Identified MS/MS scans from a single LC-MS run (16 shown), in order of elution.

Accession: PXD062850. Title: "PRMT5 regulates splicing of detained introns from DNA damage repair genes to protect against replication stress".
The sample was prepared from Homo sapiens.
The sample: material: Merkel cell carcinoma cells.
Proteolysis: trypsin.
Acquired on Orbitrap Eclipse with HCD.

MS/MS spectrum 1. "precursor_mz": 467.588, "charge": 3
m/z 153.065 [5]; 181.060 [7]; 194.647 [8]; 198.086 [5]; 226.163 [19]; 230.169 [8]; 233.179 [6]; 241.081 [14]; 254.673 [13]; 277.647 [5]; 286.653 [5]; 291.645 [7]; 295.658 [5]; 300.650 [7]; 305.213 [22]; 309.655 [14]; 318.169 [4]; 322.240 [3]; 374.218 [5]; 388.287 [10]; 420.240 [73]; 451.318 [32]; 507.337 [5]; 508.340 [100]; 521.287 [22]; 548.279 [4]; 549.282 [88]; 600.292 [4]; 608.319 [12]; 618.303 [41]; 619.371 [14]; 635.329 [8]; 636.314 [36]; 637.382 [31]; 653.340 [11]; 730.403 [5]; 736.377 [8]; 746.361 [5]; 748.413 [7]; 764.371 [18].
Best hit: (+304.21)-DESQEGK(+304.21) - 99%
Modified residues: a TMTpro tag on the N-terminus and a TMTpro tag on K7 | Molecular formula: C46[13C]14H99N11[15N]4O22 | Intensity explained: 78% | Taxon: Homo sapiens | Neutral mass: 1399.742 Da
Assigned peaks:
* 508.340 = y2
* 549.282 = b2
* 420.240 = b1
* 618.303 = b3-18
* 636.314 = b3
* 451.318 = y1
* 637.382 = y3
* 305.213 = whole tag
* 521.287 = a2
* 226.163 = y1^2
* 764.371 = b4
* 619.371 = y3-18
* 254.673 = y2^2
* 608.319 = a3
* 736.377 = a4
* 748.413 = y4-17
* 374.218 = y4-18^2
* 746.361 = b4-18

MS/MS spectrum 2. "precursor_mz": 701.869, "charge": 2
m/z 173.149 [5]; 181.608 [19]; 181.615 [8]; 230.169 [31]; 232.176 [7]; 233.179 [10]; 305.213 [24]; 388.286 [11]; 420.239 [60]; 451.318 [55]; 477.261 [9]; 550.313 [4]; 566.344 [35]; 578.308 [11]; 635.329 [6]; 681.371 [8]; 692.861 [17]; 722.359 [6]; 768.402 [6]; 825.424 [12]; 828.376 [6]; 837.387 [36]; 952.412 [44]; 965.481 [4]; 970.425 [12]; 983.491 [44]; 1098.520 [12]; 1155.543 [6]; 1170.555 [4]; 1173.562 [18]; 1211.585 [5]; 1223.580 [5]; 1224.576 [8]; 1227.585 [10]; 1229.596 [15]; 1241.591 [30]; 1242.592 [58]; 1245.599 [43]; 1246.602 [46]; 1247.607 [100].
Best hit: (+304.21)-DGTGSDDK(+304.21) - 99%
Modified residues: a TMTpro tag on the N-terminus and a TMTpro tag on K8 | Molecular formula: C45[13C]14H97N11[15N]4O23 | Intensity explained: 45% | Taxon: Homo sapiens | Neutral mass: 1401.723 Da
Assigned peaks:
* 420.239 = b1
* 451.318 = y1
* 983.491 = y7
* 952.412 = b7
* 837.387 = b6
* 566.344 = y2
* 305.213 = whole tag
* 692.861 = precursor-18^2
* 825.424 = y5
* 578.308 = b3
* 477.261 = b2
* 681.371 = y3
* 768.402 = y4
* 722.359 = b5
* 635.329 = b4
* 965.481 = y7-18
* 550.313 = a3

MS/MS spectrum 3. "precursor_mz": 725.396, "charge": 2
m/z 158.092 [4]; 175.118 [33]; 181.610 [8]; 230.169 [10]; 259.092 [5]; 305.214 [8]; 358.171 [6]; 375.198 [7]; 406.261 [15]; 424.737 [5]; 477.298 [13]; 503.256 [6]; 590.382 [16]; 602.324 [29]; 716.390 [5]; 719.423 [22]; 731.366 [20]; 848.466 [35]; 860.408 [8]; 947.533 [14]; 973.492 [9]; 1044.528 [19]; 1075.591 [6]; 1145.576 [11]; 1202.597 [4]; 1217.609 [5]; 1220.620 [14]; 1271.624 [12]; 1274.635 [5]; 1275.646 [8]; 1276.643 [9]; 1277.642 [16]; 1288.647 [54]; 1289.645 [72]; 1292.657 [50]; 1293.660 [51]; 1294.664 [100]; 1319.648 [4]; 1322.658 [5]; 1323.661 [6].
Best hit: (+304.21)-TAIEEVQAER - 99%
Modified residues: a TMTpro tag on the N-terminus | Molecular formula: C55[13C]7H105N15[15N]2O22 | Intensity explained: 38% | Taxon: Homo sapiens | Neutral mass: 1448.777 Da
Assigned peaks:
* 848.466 = b5
* 175.118 = y1
* 602.324 = y5
* 719.423 = b4
* 731.366 = y6
* 1044.528 = y9
* 590.382 = b3
* 406.261 = b1
* 947.533 = b6
* 477.298 = b2
* 973.492 = y8
* 305.214 = whole tag
* 860.408 = y7
* 375.198 = y3
* 1075.591 = b7
* 503.256 = y4
* 358.171 = y3-17
* 716.390 = precursor-18^2
* 158.092 = y1-17

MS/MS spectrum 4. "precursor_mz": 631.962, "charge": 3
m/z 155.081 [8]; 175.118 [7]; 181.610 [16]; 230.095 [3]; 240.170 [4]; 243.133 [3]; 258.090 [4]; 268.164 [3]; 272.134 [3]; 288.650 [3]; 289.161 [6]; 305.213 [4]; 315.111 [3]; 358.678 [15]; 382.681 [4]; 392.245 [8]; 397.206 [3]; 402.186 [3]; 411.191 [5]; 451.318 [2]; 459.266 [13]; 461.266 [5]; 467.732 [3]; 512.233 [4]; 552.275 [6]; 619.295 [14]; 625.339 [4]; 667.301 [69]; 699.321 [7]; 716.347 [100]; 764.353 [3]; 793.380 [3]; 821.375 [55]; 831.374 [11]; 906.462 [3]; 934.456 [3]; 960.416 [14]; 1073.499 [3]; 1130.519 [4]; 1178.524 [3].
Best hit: (+304.21)-SC(+57.02)DPGLEDPC(+57.02)GLNR - 99%
Modified residues: a TMTpro tag on the N-terminus, carbamidomethylation on C2 and carbamidomethylation on C10 | Molecular formula: C70[13C]7H125N21[15N]2O28S2 | Intensity explained: 89% | Taxon: Homo sapiens | Neutral mass: 1892.864 Da
Assigned peaks:
* 716.347 = y6
* 667.301 = b3
* 821.375 = b5
* 358.678 = y6^2
* 619.295 = y5
* 960.416 = y8
* 459.266 = y4
* 831.374 = y7
* 392.245 = b1
* 155.081 = int. PG
* 175.118 = y1
* 699.321 = y6-17
* 552.275 = b2
* 289.161 = y2
* 258.090 = int. PC(+57.02)
* 512.233 = int. PGLED
* 305.213 = whole tag
* 1130.519 = y10
* 272.134 = y2-17
* 268.164 = int. PGL
* 906.462 = a6
* 397.206 = int. PGLE
* 1073.499 = y9
* 1178.524 = b8
* 243.133 = int. LE
* 934.456 = b6
* 315.111 = int. PC(+57.02)G
* 230.095 = int. PC(+57.02)-28
* 793.380 = a5
* 764.353 = b4

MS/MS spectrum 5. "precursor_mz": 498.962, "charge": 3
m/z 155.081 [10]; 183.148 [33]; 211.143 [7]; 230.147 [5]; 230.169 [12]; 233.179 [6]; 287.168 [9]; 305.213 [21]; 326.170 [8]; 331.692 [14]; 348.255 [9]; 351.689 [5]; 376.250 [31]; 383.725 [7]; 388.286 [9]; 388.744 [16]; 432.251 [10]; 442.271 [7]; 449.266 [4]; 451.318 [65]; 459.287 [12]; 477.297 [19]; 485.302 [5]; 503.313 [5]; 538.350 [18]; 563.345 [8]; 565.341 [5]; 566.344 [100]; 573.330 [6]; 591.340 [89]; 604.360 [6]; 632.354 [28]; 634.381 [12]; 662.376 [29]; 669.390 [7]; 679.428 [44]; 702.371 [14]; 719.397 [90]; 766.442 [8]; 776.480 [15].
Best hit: (+304.21)-ATNAGPLDK(+304.21) - 99%
Modified residues: a TMTpro tag on the N-terminus and a TMTpro tag on K9 | Molecular formula: C53[13C]14H113N13[15N]4O20 | Intensity explained: 79% | Taxon: Homo sapiens | Neutral mass: 1493.864 Da
Assigned peaks:
* 566.344 = y2
* 719.397 = b5
* 591.340 = b3
* 451.318 = y1
* 679.428 = y3
* 183.148 = int. PL-28
* 376.250 = b1
* 662.376 = b4
* 305.213 = whole tag
* 477.297 = b2
* 388.744 = y4^2
* 776.480 = y4
* 702.371 = b5-17
* 459.287 = b2-18
* 634.381 = a4
* 155.081 = int. GP
* 348.255 = a1
* 326.170 = int. PLD
* 563.345 = a3
* 211.143 = int. PL
* 573.330 = b3-18

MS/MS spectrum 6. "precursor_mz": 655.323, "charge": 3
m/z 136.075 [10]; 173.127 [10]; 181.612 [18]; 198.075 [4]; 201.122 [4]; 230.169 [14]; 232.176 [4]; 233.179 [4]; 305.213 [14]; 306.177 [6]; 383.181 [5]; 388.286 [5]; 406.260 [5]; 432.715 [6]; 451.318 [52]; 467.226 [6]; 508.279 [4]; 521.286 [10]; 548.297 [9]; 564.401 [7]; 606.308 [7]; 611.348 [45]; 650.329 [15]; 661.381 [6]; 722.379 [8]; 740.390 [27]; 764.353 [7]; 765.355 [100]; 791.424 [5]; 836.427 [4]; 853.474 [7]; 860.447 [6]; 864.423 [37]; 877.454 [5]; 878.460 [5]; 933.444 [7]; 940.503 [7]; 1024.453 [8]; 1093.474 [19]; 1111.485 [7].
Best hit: (+304.21)-TDEDVC(+57.02)SLEC(+57.02)K(+304.21) - 99%
Modified residues: a TMTpro tag on the N-terminus, carbamidomethylation on C6, carbamidomethylation on C10 and a TMTpro tag on K11 | Molecular formula: C68[13C]14H136N16[15N]4O30S2 | Intensity explained: 73% | Taxon: Homo sapiens | Neutral mass: 1962.947 Da
Assigned peaks:
* 765.355 = b4
* 451.318 = y1
* 611.348 = y2
* 864.423 = b5
* 740.390 = y3
* 1093.474 = b7-18
* 650.329 = b3
* 305.213 = whole tag
* 521.286 = b2
* 173.127 = int. SL-28
* 1024.453 = b6
* 722.379 = y3-18
* 853.474 = y4
* 940.503 = y5
* 1111.485 = b7
* 306.177 = y2^2
* 406.260 = b1
* 201.122 = int. SL
* 836.427 = a5

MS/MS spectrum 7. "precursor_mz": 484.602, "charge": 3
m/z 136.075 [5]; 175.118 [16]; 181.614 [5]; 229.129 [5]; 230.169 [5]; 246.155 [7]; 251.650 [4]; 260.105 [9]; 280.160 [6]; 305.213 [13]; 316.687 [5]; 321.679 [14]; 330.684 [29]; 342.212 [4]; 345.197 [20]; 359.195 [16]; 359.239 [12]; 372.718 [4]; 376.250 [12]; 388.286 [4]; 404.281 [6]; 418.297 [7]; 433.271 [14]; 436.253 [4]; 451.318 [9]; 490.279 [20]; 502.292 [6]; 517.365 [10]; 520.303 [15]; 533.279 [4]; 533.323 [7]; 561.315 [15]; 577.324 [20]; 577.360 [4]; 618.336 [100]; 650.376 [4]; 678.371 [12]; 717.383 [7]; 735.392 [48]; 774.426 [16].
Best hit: (+304.21)-AGSGTGVGAMLAR - 99%
Modified residues: a TMTpro tag on the N-terminus | Molecular formula: C54[13C]7H107N17[15N]2O19S | Intensity explained: 68% | Taxon: Homo sapiens | Neutral mass: 1450.784 Da
Assigned peaks:
* 618.336 = y6
* 735.392 = b6
* 577.324 = b4
* 490.279 = y4
* 774.426 = y8
* 175.118 = y1
* 561.315 = y5
* 520.303 = b3
* 433.271 = b2
* 305.213 = whole tag
* 678.371 = b5
* 376.250 = b1
* 359.239 = y3
* 260.105 = int. GAM
* 717.383 = b6-18
* 246.155 = y2
* 502.292 = b3-18
* 229.129 = y2-17
* 342.212 = y3-17
* 650.376 = a5

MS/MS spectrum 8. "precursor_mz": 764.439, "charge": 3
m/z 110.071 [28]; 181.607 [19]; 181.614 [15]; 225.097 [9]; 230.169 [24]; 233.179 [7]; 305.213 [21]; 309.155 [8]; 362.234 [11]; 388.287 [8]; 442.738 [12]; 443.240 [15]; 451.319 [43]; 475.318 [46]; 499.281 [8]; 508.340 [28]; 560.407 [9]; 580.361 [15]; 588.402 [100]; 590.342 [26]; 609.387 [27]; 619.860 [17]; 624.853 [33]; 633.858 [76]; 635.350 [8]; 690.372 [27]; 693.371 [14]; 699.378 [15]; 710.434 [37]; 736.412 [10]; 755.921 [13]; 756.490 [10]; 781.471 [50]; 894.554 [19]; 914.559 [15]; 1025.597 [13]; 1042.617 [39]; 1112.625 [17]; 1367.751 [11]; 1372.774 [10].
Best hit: (+304.21)-GLIPAGTQHSMIATTGK(+304.21) - 99%
Modified residues: a TMTpro tag on the N-terminus and a TMTpro tag on K17 | Molecular formula: C88[13C]14H173N23[15N]4O29S | Intensity explained: 78% | Taxon: Homo sapiens | Neutral mass: 2290.295 Da
Assigned peaks:
* 588.402 = b3
* 633.858 = b10^2
* 781.471 = y5
* 475.318 = b2
* 451.319 = y1
* 1042.617 = b8
* 710.434 = y4
* 624.853 = b10-18^2
* 508.340 = y2
* 110.071 = imm. H
* 690.372 = b11-18^2
* 609.387 = y3
* 590.342 = b9^2
* 305.213 = whole tag
* 894.554 = y6
* 1112.625 = y8
* 914.559 = b7
* 699.378 = b11^2
* 1025.597 = y7
* 755.921 = b12^2
* 362.234 = b1
* 756.490 = b5
* 560.407 = a3
* 225.097 = int. HS

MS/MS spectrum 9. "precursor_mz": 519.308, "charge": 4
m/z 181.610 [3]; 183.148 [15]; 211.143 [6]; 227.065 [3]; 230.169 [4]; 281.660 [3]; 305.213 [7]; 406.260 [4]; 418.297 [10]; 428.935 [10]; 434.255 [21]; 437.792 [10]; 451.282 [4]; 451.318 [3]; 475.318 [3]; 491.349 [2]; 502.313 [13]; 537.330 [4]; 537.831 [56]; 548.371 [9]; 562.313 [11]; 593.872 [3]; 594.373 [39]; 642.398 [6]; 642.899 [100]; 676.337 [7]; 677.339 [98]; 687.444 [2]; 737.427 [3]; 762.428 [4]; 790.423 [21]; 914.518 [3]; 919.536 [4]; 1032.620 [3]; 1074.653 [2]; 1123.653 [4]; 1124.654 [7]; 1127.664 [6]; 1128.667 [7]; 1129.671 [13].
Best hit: (+304.21)-EQDLPLAEAVRPK(+304.21) - 99%
Modified residues: a TMTpro tag on the N-terminus and a TMTpro tag on K13 | Molecular formula: C80[13C]14H158N20[15N]4O27 | Intensity explained: 81% | Taxon: Homo sapiens | Neutral mass: 2073.203 Da
Assigned peaks:
* 642.899 = y9^2
* 677.339 = b3
* 537.831 = y7^2
* 594.373 = y8^2
* 434.255 = b1
* 790.423 = b4
* 183.148 = int. LP-28
* 502.313 = y6^2
* 562.313 = b2
* 437.792 = y5^2
* 428.935 = y9^3
* 548.371 = y2
* 305.213 = whole tag
* 211.143 = int. LP
* 762.428 = a4
* 406.260 = a1
* 451.318 = y1
* 1074.653 = y7
* 687.444 = y3-17

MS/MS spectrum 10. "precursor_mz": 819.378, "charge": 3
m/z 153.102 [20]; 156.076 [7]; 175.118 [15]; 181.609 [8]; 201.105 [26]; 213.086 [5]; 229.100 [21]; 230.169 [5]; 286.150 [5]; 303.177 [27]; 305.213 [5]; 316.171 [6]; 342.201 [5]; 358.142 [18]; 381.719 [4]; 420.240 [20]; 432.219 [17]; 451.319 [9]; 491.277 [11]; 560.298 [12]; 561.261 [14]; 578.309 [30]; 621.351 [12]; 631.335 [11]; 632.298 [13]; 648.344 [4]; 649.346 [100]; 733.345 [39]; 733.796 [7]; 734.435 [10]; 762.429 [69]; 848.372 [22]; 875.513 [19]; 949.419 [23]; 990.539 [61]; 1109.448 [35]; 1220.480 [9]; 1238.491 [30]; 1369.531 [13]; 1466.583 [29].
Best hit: (+304.21)-DASALLDPMEC(+57.02)TDTAEEQR - 99%
Modified residues: a TMTpro tag on the N-terminus and carbamidomethylation on C11 | Molecular formula: C93[13C]7H163N25[15N]2O40S2 | Intensity explained: 92% | Taxon: Homo sapiens | Neutral mass: 2455.112 Da
Assigned peaks:
* 649.346 = b4
* 762.429 = b5
* 990.539 = b7
* 733.345 = y6
* 1109.448 = y9
* 1238.491 = y10
* 578.309 = b3
* 1466.583 = y12
* 303.177 = y2
* 201.105 = int. PM-28
* 949.419 = y8
* 848.372 = y7
* 229.100 = int. PM
* 420.240 = b1
* 875.513 = b6
* 358.142 = int. PME
* 432.219 = y3
* 175.118 = y1
* 561.261 = y4
* 632.298 = y5
* 1369.531 = y11
* 621.351 = a4
* 560.298 = b3-18
* 491.277 = b2
* 631.335 = b4-18
* 734.435 = a5
* 1220.480 = y10-18
* 733.796 = y12^2
* 342.201 = int. LLD
* 213.086 = int. DP
* 286.150 = y2-17
* 305.213 = whole tag

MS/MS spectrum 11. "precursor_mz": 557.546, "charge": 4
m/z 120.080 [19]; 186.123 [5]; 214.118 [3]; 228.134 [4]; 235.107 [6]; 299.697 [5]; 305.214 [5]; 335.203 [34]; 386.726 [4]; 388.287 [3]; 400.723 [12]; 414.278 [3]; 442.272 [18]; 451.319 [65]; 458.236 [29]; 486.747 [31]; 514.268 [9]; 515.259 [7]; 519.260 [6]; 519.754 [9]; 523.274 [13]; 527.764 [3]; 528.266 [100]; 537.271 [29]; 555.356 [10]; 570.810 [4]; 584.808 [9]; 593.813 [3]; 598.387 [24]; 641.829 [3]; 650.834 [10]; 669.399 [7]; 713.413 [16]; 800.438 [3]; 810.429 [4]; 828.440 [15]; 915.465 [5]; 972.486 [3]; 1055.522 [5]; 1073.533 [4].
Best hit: (+304.21)-HINMDGTINVDDFK(+304.21) - 99%
Modified residues: a TMTpro tag on the N-terminus and a TMTpro tag on K14 | Molecular formula: C85[13C]14H157N21[15N]4O30S | Intensity explained: 88% | Taxon: Homo sapiens | Neutral mass: 2226.155 Da
Assigned peaks:
* 528.266 = b7-18^2
* 451.319 = y1
* 335.203 = b3^2
* 486.747 = b6^2
* 537.271 = b7^2
* 458.236 = b5^2
* 598.387 = y2
* 120.080 = imm. F
* 442.272 = b1
* 713.413 = y3
* 828.440 = y4
* 400.723 = b4^2
* 555.356 = b2
* 650.834 = b9^2
* 584.808 = b8-18^2
* 669.399 = b3
* 1055.522 = b7-18
* 186.123 = int. NV-28
* 305.214 = whole tag
* 299.697 = y2^2
* 915.465 = b5
* 810.429 = y4-18
* 1073.533 = b7
* 228.134 = int. IN
* 800.438 = b4
* 214.118 = int. NV
* 593.813 = b8^2
* 414.278 = a1
* 972.486 = b6
* 641.829 = b9-18^2

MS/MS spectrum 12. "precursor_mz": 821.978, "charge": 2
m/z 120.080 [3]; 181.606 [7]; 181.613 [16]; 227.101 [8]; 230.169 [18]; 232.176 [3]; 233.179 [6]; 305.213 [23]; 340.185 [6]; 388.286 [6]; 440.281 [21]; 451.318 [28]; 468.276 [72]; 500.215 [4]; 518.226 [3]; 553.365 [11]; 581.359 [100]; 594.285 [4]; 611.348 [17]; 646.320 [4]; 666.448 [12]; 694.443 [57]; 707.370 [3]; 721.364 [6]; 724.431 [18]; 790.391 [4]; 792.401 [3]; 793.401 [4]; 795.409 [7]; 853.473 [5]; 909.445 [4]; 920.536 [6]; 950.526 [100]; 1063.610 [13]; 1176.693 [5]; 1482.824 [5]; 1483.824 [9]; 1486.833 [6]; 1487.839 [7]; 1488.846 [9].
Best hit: (+304.21)-C(+57.02)ELMALGLK(+304.21) - 90%
Modified residues: a TMTpro tag on the N-terminus, carbamidomethylation on C1 and a TMTpro tag on K9 | Molecular formula: C60[13C]14H129N13[15N]4O19S2 | Intensity explained: 10% | Taxon: Homo sapiens | Neutral mass: 1641.941 Da
Assigned peaks:
* 451.318 = y1
* 305.213 = whole tag
* 909.445 = b5
* 594.285 = b2
* 707.370 = b3
Another precursor seems to contribute: (+304.21)-YLIPELC(+57.02)K(+304.21)/2 at m/z 822.49, with b2 581.359, y2 611.348, b3 694.443, y3 724.431, y4 853.473, b5 920.536, y5 950.526, y6 1063.610, y7 1176.693

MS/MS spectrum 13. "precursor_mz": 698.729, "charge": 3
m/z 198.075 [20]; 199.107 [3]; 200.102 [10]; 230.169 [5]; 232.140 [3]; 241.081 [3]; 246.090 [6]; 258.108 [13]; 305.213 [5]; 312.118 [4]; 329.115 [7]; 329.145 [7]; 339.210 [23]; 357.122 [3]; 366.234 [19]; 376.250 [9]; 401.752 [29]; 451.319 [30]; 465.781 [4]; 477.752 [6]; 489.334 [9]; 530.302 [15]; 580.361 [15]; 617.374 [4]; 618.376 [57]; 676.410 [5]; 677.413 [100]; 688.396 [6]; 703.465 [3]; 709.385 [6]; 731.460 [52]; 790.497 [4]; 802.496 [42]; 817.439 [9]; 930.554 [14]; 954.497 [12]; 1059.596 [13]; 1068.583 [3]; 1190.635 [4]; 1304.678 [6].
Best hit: (+304.21)-ALEIAQEMNIPEK(+304.21) - 99%
Modified residues: a TMTpro tag on the N-terminus and a TMTpro tag on K13 | Molecular formula: C80[13C]14H158N18[15N]4O28S | Intensity explained: 72% | Taxon: Homo sapiens | Neutral mass: 2093.165 Da
Assigned peaks:
* 677.413 = y3
* 618.376 = b3
* 731.460 = b4
* 802.496 = b5
* 451.319 = y1
* 339.210 = y3^2
* 580.361 = y2
* 930.554 = b6
* 1059.596 = b7
* 258.108 = int. QE
* 200.102 = int. AQ
* 376.250 = b1
* 489.334 = b2
* 329.145 = int. AQE
* 1304.678 = b9
* 246.090 = int. MN
* 305.213 = whole tag
* 790.497 = y4
* 1190.635 = b8
* 703.465 = a4

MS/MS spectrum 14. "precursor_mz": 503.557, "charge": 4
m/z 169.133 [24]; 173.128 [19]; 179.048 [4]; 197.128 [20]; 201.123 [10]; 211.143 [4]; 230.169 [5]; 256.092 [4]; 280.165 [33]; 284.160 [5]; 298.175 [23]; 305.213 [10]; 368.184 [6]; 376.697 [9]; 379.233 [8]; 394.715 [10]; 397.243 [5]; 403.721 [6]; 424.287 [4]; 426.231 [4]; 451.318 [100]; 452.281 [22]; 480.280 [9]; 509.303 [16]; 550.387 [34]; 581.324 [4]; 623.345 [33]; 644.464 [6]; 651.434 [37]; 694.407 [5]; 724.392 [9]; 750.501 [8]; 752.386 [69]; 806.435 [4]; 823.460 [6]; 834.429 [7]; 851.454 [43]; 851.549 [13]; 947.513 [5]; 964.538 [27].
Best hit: (+304.21)-FGNEVIPVTVTVK(+304.21) - 99%
Modified residues: a TMTpro tag on the N-terminus and a TMTpro tag on K13 | Molecular formula: C81[13C]14H157N17[15N]4O25 | Intensity explained: 87% | Taxon: Homo sapiens | Neutral mass: 2010.199 Da
Assigned peaks:
* 451.318 = y1
* 752.386 = b4
* 851.454 = b5
* 651.434 = y3
* 550.387 = y2
* 280.165 = int. PVT-18
* 623.345 = b3
* 964.538 = b6
* 169.133 = int. PV-28
* 298.175 = int. PVT
* 452.281 = b1
* 197.128 = int. PV
* 173.128 = int. VT-28
* 509.303 = b2
* 851.549 = y5
* 305.213 = whole tag
* 201.123 = int. VT
* 724.392 = a4
* 750.501 = y4
* 834.429 = b5-17
* 823.460 = a5
* 947.513 = b6-17
* 397.243 = int. PVTV
* 211.143 = int. IP
* 424.287 = a1

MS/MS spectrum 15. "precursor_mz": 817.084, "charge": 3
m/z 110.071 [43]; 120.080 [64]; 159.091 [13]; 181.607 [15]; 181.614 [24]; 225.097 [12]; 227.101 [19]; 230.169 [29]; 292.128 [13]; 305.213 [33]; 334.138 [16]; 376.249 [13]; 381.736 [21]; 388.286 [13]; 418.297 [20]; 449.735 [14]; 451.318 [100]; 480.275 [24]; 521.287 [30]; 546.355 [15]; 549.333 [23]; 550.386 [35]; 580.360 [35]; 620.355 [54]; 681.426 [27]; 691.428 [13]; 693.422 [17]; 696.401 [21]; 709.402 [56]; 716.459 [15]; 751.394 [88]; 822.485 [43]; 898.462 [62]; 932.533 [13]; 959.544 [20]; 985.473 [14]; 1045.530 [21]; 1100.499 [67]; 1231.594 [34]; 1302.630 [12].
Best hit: (+304.21)-SEVMFFADATSHLEEK(+304.21) - 90%
Modified residues: a TMTpro tag on the N-terminus and a TMTpro tag on K16 | Molecular formula: C97[13C]14H171N21[15N]4O34S | Intensity explained: 62% | Taxon: Homo sapiens | Neutral mass: 2448.230 Da
Assigned peaks:
* 451.318 = y1
* 751.394 = b4
* 120.080 = imm. F
* 898.462 = b5
* 709.402 = y3
* 620.355 = b3
* 822.485 = y4
* 110.071 = imm. H
* 580.360 = y2
* 1231.594 = b8
* 305.213 = whole tag
* 521.287 = b2
* 480.275 = y5^2
* 1045.530 = b6
* 959.544 = y5
* 334.138 = int. FAD
* 225.097 = int. SH
* 1302.630 = b9

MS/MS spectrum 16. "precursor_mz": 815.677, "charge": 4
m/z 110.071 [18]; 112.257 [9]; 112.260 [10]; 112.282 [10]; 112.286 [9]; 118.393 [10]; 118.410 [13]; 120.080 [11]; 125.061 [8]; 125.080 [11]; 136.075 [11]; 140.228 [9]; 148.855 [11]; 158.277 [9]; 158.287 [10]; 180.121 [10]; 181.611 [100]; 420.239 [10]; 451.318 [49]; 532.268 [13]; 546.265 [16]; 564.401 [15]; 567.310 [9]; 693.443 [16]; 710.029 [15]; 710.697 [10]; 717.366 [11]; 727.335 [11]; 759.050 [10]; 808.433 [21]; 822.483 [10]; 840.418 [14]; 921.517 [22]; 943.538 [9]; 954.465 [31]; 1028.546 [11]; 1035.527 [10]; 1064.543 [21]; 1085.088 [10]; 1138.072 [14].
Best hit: (+304.21)-DFC(+57.02)LNHLEEARPLVEFYEEIK(+304.21) - 99%
Modified residues: a TMTpro tag on the N-terminus, carbamidomethylation on C3 and a TMTpro tag on K21 | Molecular formula: C136[13C]14H229N31[15N]4O43S | Intensity explained: 48% | Taxon: Homo sapiens | Neutral mass: 3258.679 Da
Assigned peaks:
* 451.318 = y1
* 954.465 = b5
* 1064.543 = b15^2
* 110.071 = imm. H
* 693.443 = y3
* 546.265 = b6^2
* 710.029 = b15^3
* 564.401 = y2
* 840.418 = b4
* 1138.072 = b16^2
* 136.075 = imm. Y
* 727.335 = b3
* 1028.546 = y14^2
* 120.080 = imm. F
* 1085.088 = y15^2
* 759.050 = b16^3
* 420.239 = b1
* 822.483 = y4
* 567.310 = b2
Another precursor seems to contribute: (+304.21)-TSTVDLPIENQLLWQIDR/3 at m/z 815.78, with y5 717.366, b5 808.433, b6 921.517, y7 943.538